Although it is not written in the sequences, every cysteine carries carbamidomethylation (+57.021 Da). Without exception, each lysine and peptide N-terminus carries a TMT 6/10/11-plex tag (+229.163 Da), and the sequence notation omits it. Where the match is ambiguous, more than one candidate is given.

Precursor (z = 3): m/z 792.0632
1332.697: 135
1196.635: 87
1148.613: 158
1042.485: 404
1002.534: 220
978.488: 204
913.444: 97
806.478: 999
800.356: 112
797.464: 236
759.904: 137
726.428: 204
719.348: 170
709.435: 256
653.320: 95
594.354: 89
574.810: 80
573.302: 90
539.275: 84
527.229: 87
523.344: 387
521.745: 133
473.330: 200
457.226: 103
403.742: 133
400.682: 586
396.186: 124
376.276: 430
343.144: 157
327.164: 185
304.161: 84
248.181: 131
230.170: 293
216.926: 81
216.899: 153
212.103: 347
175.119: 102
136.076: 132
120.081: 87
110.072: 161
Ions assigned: 376.276 is y1; 523.344 is y2; 806.478 is y4; 403.742 is y4^2; 1148.613 is y7; 574.810 is y7^2; 1332.697 is y9; 539.275 is b3; 653.320 is b4; 327.164 is b4^2; 800.356 is b5; 400.682 is b5^2; 913.444 is b6; 457.226 is b6^2; 1042.485 is b7; 521.745 is b7^2; 978.488 is b7-CH4SO; 212.103 is internal PN; 343.144 is internal PNM; 396.186 is internal PSPN; 527.229 is internal PSPNM; 110.072 is imm H; 120.081 is imm F; 230.170 is whole tag
Best match: HGDNM(+15.99)LEPSPNMPWFK (near certain, 99%)
Modified residues: oxidation on M5 | Calculated monoisotopic mass: 2373.1652 Da | Share of listed intensity explained: 70% | Backbone bonds with an ion: 9 of 15 | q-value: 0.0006 | Neutral mass: 2373.168 Da

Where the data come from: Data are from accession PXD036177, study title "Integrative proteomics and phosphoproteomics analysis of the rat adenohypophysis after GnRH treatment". Sample source (organism): Rattus norvegicus. Experimental condition: material: adenohypophysis; multiplexed conditions: negative control and GnRH (gonadorelin) treated. Digestion protease: trypsin. Instrument: Q Exactive HF; fragmentation: HCD.